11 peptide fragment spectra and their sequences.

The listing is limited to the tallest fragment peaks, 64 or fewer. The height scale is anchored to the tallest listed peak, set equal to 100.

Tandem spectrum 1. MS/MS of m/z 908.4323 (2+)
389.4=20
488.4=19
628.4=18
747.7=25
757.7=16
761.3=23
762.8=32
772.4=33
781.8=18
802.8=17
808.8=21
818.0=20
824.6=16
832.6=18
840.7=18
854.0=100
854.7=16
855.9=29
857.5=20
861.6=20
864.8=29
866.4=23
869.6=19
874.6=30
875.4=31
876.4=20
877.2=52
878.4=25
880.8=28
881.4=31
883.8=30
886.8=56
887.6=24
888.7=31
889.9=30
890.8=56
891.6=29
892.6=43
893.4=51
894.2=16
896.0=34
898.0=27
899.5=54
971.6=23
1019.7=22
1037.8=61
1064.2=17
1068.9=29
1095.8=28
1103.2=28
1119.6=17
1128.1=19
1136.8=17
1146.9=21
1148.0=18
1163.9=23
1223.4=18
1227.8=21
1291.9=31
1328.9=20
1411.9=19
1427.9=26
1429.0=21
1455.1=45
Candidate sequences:
#1 M(+15.99)ITYQQEM(+15.99)EAAVLEK 90%
Intensity explained: 11%
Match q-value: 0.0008
What each peak is:
m/z 389.4: y3
m/z 488.4: y4
m/z 1291.9: y11
m/z 893.4: b7-NH3
m/z 899.5: prec-H2O(2+)
m/z 894.2: b7-NH3 13C

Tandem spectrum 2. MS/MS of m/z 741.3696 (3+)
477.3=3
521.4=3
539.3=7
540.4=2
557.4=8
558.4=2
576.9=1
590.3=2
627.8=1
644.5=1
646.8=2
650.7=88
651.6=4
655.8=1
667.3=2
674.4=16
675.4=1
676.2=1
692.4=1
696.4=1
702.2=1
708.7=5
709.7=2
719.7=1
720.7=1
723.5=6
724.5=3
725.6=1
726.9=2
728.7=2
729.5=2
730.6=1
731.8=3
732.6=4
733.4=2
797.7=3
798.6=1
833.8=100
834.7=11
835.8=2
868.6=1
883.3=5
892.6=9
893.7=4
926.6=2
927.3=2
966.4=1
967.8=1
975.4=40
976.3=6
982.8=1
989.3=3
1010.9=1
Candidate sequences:
#1 DSAPSVPETNSAVVAPTVSHEK 90%
Intensity explained: 71%
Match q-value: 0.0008
What each peak is:
m/z 833.8: y16(2+)
m/z 883.3: y17(2+)
m/z 975.4: y19(2+)
m/z 650.7: y19(3+)
m/z 674.4: y20(3+)
m/z 557.4: b6
m/z 539.3: b6-H2O
m/z 540.4: b6-H2O 13C
m/z 558.4: b6 13C

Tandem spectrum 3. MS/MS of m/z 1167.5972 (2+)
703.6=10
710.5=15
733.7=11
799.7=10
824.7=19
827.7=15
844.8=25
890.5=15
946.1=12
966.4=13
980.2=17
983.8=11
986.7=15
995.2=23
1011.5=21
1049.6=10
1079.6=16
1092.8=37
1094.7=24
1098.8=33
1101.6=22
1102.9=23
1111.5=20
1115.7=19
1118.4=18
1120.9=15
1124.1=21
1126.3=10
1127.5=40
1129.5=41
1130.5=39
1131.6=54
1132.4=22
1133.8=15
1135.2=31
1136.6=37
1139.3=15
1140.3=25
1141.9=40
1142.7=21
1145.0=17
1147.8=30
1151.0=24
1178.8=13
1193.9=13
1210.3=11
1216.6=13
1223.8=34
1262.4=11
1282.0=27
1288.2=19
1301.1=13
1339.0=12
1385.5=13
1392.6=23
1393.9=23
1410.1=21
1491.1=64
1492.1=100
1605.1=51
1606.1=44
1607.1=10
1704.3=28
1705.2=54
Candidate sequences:
#1 IQYLIVNPGLEGGESSTAESAAK 90%
Intensity explained: 21%
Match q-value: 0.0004
What each peak is:
m/z 1094.7: y12
m/z 1223.8: y13
m/z 1393.9: y15
m/z 1491.1: y16
m/z 1605.1: y17
m/z 1704.3: y18
m/z 1111.5: y22(2+)
m/z 844.8: b7
m/z 827.7: b7-NH3
m/z 1606.1: y17 13C

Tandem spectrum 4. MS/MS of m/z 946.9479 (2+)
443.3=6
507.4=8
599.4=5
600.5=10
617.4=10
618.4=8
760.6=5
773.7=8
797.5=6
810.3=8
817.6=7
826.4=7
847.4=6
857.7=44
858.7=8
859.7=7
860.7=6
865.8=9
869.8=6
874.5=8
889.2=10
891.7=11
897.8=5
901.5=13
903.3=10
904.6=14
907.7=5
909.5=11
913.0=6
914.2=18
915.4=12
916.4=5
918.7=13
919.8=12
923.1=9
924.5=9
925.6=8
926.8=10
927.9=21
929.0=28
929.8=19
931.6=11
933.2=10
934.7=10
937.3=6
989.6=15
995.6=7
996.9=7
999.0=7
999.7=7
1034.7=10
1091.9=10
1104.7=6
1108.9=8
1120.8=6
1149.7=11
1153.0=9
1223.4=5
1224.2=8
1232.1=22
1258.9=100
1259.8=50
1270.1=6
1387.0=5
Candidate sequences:
#1 FGTSNGAPGDATGGFLGPGGR 90%
Intensity explained: 33%
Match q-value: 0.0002
What each peak is:
m/z 443.3: y5
m/z 760.6: y8
m/z 817.6: y9
m/z 918.7: y10
m/z 989.6: y11
m/z 1104.7: y12
m/z 1258.9: y14
m/z 1387.0: y16
m/z 507.4: b5
m/z 904.6: b10
m/z 901.5: y10-NH3
m/z 617.4: b7-H2O
m/z 1259.8: y14 13C

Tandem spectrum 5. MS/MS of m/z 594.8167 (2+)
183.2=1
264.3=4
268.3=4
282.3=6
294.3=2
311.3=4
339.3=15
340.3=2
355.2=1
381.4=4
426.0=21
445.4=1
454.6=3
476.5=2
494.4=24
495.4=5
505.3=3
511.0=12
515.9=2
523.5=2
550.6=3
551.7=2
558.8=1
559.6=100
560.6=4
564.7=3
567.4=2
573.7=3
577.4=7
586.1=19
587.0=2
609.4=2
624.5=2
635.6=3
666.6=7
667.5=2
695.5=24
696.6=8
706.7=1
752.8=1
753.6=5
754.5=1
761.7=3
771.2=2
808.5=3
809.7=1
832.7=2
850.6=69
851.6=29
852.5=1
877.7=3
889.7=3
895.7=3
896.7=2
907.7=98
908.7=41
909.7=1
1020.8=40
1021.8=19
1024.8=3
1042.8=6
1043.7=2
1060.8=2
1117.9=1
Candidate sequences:
#1 APLGPSGDLSFK 99%
Intensity explained: 90%
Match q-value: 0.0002
What each peak is:
m/z 294.3: y2
m/z 381.4: y3
m/z 494.4: y4
m/z 666.6: y6
m/z 753.6: y7
m/z 850.6: y8
m/z 426.0: y8(2+)
m/z 907.7: y9
m/z 454.6: y9(2+)
m/z 1020.8: y10
m/z 511.0: y10(2+)
m/z 559.6: y11(2+)
m/z 282.3: b3
m/z 339.3: b4
m/z 695.5: b8
m/z 808.5: b9
m/z 895.7: b10
m/z 1042.8: b11
m/z 476.5: y4-H2O
m/z 832.7: y8-H2O
m/z 889.7: y9-H2O
m/z 264.3: b3-H2O
m/z 505.3: b6-H2O
m/z 877.7: b10-H2O
m/z 1024.8: b11-H2O
m/z 311.3: a4
m/z 586.1: prec-H2O(2+)
m/z 667.5: y6 13C
m/z 696.6: b8 13C
m/z 754.5: y7 13C
m/z 809.7: b9 13C
m/z 851.6: y8 13C
m/z 896.7: b10 13C
m/z 908.7: y9 13C
m/z 1021.8: y10 13C
m/z 1043.7: b11 13C

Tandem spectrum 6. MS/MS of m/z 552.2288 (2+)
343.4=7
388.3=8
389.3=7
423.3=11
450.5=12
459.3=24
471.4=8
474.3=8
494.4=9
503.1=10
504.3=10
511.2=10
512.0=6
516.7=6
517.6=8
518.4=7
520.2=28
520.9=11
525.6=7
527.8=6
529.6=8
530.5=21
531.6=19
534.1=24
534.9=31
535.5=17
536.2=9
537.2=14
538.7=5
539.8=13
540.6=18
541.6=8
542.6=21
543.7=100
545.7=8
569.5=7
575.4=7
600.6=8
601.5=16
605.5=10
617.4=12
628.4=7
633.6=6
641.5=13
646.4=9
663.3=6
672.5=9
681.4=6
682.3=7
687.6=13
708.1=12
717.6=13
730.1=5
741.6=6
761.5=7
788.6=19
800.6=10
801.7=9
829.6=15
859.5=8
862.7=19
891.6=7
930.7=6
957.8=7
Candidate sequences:
#1 ADEM(+15.99)AM(+15.99)TFR 99%
Intensity explained: 23%
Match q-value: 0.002
What each peak is:
m/z 423.3: y3
m/z 641.5: y5
m/z 788.6: y6
m/z 459.3: y7(2+)
m/z 681.4: b6
m/z 663.3: b6-H2O
m/z 543.7: prec-H2O(2+)

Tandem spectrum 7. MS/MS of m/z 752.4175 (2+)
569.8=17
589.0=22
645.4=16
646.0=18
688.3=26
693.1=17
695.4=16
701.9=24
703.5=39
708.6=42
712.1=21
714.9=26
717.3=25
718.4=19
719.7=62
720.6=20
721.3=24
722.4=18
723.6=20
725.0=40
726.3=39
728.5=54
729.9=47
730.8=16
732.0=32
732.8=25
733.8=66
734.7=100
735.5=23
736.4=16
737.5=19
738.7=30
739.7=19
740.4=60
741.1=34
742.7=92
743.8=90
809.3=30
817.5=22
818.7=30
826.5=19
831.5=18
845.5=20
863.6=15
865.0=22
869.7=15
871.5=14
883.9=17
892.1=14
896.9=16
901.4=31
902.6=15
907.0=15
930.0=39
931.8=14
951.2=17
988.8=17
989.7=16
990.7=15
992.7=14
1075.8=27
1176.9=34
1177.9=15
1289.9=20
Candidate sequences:
#1 TLITSGIDKGEIEK 99%
Intensity explained: 12%
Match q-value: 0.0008
What each peak is:
m/z 703.5: y6
m/z 818.7: y7
m/z 931.8: y8
m/z 988.8: y9
m/z 1075.8: y10
m/z 1176.9: y11
m/z 589.0: y11(2+)
m/z 1289.9: y12
m/z 1177.9: y11 13C

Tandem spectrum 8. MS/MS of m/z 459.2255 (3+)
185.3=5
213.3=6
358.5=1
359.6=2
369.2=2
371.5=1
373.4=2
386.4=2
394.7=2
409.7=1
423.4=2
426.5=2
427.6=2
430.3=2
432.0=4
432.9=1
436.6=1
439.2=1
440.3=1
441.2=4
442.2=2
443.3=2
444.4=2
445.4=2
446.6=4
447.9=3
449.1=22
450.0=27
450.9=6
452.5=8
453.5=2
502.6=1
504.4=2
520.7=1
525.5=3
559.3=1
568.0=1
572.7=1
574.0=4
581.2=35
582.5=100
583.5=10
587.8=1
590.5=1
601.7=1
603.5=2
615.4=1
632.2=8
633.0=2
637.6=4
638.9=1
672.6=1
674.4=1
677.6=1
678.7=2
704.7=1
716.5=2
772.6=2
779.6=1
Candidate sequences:
#1 LVNYNHMMPTR 99%
Intensity explained: 40%
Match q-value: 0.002
What each peak is:
m/z 504.4: y4
m/z 772.6: y6
m/z 525.5: y8(2+)
m/z 582.5: y9(2+)
m/z 632.2: y10(2+)
m/z 213.3: b2
m/z 185.3: a2

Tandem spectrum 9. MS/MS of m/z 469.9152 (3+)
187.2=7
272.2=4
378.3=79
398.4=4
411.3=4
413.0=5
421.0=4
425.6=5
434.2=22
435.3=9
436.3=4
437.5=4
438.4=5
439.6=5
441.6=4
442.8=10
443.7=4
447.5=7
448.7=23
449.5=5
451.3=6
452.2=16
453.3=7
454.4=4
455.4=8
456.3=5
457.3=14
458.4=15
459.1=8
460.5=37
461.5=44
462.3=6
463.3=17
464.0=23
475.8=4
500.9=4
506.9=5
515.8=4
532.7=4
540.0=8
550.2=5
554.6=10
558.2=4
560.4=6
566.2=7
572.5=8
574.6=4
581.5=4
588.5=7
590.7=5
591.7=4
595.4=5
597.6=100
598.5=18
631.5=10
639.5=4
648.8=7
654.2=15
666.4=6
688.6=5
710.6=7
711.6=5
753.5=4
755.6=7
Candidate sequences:
#1 TLDKHM(+15.99)ATSLFK 99%
Intensity explained: 28%
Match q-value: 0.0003
What each peak is:
m/z 666.4: y6
m/z 540.0: y9(2+)
m/z 597.6: y10(2+)
m/z 654.2: y11(2+)
m/z 458.4: b4
m/z 631.5: b11(2+)
m/z 448.7: b8-H2O(2+)
m/z 464.0: prec-H2O(3+)

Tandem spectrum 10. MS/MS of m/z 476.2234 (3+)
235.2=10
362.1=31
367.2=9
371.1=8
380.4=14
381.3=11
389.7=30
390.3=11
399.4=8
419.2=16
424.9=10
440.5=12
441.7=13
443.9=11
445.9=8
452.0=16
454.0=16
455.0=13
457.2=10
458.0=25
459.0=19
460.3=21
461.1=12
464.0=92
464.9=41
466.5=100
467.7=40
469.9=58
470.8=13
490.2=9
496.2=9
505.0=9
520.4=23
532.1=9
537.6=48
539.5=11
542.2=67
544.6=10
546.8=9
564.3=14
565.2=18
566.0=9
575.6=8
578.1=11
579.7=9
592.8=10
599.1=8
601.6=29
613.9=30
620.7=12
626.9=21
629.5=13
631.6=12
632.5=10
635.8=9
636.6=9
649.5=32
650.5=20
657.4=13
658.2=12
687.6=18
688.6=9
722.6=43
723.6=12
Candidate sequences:
#1 GVNHEIQETEDR 98%
Intensity explained: 8%
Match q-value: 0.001
What each peak is:
m/z 419.2: y3
m/z 520.4: y4
m/z 649.5: y5
m/z 505.0: b9(2+)
m/z 626.9: b11(2+) or y10-H2O(2+)

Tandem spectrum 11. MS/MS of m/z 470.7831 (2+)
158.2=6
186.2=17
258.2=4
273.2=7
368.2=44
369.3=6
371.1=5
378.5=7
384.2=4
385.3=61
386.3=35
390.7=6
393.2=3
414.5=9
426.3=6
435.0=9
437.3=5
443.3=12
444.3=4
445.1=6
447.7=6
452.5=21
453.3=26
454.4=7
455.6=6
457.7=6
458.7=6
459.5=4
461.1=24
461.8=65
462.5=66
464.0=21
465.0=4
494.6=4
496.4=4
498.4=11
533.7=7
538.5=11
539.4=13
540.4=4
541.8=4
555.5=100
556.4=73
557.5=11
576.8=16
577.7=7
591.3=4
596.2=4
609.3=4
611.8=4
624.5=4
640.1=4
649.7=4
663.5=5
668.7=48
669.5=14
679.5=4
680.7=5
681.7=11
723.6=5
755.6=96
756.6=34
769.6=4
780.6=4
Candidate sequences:
#1 NASLGIPLR 99%
Intensity explained: 47%
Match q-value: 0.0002
What each peak is:
m/z 385.3: y3
m/z 498.4: y4
m/z 555.5: y5
m/z 668.7: y6
m/z 755.6: y7
m/z 186.2: b2
m/z 273.2: b3
m/z 443.3: b5
m/z 426.3: b5-NH3
m/z 539.4: b6-NH3
m/z 461.8: prec-H2O(2+)
m/z 444.3: b5 13C
m/z 540.4: b6-NH3 13C
m/z 669.5: y6 13C
m/z 756.6: y7 13C

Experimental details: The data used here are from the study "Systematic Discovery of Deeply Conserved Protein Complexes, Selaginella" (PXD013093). Species of origin: Selaginella moellendorffii. Digestion protease: trypsin. Acquisition instrument: Orbitrap Fusion Lumos. MS2 resolution: low (0.5 m/z tolerance).